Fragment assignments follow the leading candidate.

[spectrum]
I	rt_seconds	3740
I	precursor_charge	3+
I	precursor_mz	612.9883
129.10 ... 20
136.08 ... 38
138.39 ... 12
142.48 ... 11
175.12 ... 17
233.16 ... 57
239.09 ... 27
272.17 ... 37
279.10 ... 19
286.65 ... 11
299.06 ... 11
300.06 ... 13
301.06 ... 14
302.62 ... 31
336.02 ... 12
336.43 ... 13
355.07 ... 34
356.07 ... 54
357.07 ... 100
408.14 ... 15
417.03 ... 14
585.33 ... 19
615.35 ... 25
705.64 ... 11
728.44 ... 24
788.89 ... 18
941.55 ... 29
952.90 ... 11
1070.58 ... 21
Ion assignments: immonium Y at 136.08, y1 at 175.12, a2 at 233.16, y2 at 272.17, internal YDE at 408.14, y10²⁺ at 585.33, y5 at 615.35, y6 at 728.44, y13²⁺ at 788.89, y8 at 941.55, y9 at 1070.58
Proposed peptides: {"LFYDEVENVITKNPR": 0.99}
Modifications: none; Calculated mass: 1835.9418 Da; Error: +0.7 ppm; Bond coverage: 8 of 14; Protein match: Nuclear pore protein (ASPBRDRAFT_35918, A0A1L9UYV9); Protein positions: 420-434; Taxon: Aspergillus brasiliensis

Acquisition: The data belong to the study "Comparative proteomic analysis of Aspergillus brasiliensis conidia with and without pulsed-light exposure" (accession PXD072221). The analysed material came from Aspergillus brasiliensis CBS 101740. Recorded for this sample: strain: CBS 101740; material: conidia; treatment: untreated control; dose: 0 J/cm2. Cleavage enzyme: trypsin. MS/MS acquired on Q Exactive HF.